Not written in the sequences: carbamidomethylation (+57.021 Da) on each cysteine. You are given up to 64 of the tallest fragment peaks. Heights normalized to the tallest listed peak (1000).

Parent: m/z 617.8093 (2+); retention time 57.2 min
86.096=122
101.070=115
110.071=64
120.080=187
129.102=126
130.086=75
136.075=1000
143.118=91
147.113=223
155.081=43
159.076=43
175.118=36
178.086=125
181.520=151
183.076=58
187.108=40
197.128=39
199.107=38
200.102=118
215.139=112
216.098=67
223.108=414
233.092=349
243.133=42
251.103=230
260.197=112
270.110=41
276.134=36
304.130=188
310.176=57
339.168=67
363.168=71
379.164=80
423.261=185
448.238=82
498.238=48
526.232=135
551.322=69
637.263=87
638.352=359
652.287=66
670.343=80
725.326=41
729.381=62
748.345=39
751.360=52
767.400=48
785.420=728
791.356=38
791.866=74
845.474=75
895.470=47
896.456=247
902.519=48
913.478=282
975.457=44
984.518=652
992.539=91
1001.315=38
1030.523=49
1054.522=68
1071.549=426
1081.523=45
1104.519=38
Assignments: 147.11 is y1 +K | 260.20 is y2 +I | 423.26 is y3 +Y | 551.32 is y4 +Q | 638.35 is y5 +S | 785.42 is y6 +F | 913.48 is y7 +Q | 984.52 is y8 +A | 1071.55 is y9 +S | 251.10 is b2 +YS | 129.10 is y1-18 | 130.09 is y1-17 | 895.47 is y7-18 | 896.46 is y7-17 | 448.24 is y7-18^2+ | 1054.52 is y9-17 | 233.09 is b2-18 | 304.13 is b3-18 | 223.11 is a2 | 159.08 is internal-SA | 200.10 is internal-AQ | 216.10 is internal-SQ | 276.13 is internal-QF | 363.17 is internal-QFS | 379.16 is internal-SQY | 526.23 is internal-FSQY | 86.10 is Imm-L/I | 101.07 is Imm-Q | 120.08 is Imm-F | 136.08 is Imm-Y
Possible identities: {"YSAQFSQYIK": 0.99}
Modified residues: none
Calculated mass: 1233.6030 Da
Precursor error: +0.9 ppm
Bond coverage: 9 of 9
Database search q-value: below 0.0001
Protein's organism: Toxoplasma gondii
Precursor neutral mass: 1233.604 Da
Order not shown by the fragments: none

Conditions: Sample origin: Toxoplasma gondii ME49. Sample conditions: strain: ME49; extract: in-gel tryptic digest. Cleavage enzyme: trypsin. The instrument used was Orbitrap Eclipse.